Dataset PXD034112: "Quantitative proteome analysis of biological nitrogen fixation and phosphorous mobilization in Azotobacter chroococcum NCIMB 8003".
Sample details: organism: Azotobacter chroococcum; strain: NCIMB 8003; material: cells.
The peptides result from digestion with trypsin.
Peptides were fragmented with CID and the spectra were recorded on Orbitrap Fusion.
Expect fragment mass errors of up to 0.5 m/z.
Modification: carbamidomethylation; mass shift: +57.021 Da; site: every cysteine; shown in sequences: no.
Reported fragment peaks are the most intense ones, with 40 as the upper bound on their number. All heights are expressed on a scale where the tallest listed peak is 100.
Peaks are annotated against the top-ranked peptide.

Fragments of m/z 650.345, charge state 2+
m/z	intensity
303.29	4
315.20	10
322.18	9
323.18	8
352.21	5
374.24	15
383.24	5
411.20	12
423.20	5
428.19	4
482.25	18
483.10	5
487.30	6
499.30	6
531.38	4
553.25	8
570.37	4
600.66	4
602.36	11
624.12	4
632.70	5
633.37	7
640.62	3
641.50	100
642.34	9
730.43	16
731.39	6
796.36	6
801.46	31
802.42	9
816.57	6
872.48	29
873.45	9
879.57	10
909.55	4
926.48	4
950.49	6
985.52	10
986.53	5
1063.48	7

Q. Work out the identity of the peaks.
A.
303.29,y2 +QR
374.24,y3 +A
487.30,y4 +I
602.36,y5 +D
730.43,y6 +Q
801.46,y7 +A
872.48,y8 +A
985.52,y9 +I
315.20,b3 +QGE
428.19,b4 +I
499.30,b5 +A
570.37,b6 +A
926.48,b9 +QDI
411.20,b4-NH3
482.25,b5-NH3
553.25,b6-NH3
796.36,b8-NH3
909.55,b9-NH3
641.50,precursor-H2O^2
483.10,b5-NH3+i
731.39,y6+i
802.42,y7+i
873.45,y8+i
986.53,y9+i

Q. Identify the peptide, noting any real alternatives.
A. QGEIAAQDIAQR 99%

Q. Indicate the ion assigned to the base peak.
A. The peak at m/z 641.50 is the ion precursor-H2O^2, which here means the whole peptide after loss of water.

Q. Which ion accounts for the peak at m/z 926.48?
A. m/z 926.48 corresponds to b9, i.e. the first 9 residues (QGEIAAQDI), charge 1+.

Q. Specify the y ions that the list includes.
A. y2, y3, y4, y5, y6, y7, y8 and y9.